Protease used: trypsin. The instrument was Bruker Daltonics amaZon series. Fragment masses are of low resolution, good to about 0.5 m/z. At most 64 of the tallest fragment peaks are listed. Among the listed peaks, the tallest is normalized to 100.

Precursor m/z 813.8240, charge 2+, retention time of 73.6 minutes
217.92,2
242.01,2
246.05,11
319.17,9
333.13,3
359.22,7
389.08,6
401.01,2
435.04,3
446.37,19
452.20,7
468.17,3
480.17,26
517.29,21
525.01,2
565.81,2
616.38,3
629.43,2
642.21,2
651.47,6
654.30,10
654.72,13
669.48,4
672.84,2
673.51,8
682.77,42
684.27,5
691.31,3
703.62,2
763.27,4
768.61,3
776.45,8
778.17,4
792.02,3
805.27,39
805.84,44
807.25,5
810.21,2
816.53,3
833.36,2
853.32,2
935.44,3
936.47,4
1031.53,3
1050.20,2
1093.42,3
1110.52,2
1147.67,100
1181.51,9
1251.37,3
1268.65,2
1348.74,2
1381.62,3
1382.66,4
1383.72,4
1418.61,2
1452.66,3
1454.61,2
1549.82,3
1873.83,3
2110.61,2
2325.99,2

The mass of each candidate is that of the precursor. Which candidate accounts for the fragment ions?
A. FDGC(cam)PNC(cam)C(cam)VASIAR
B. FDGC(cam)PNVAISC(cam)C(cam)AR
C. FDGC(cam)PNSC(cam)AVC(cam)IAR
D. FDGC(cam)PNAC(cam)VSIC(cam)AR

The answer is A. A count of matched b and y ions gives 19 for A, 11 for B, 13 for C and 10 for D.

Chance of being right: 99%
Fragment annotation:
* 246.05 = y2
* 359.22 = y3
* 446.37 = y4
* 517.29 = y5
* 616.38 = y6
* 776.45 = y7
* 936.47 = y8
* 1147.67 = y10
* 654.72 = y11²⁺
* 682.77 = y12²⁺
* 480.17 = b4
* 691.31 = b6
* 1110.52 = b9
* 1181.51 = b10
* 1268.65 = b11
* 1381.62 = b12
* 1452.66 = b13
* 833.36 = b7-H2O
* 1093.42 = b9-NH3
* 1251.37 = b11-NH3
* 452.20 = a4
* 805.27 = precursor-H2O²⁺